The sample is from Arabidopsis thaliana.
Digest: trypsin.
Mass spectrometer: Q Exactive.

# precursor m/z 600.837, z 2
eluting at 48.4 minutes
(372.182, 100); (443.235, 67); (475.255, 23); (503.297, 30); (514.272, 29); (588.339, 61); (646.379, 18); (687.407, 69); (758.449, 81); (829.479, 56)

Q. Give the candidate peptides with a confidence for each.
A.
#1 (-17.03)-QFLAAVLNVDK (prob. 0.99)

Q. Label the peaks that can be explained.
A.
  443.235 b4
  475.255 y4
  514.272 b5
  588.339 y5
  687.407 y6
  758.449 y7
  829.479 y8

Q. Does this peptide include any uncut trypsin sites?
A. Zero missed sites.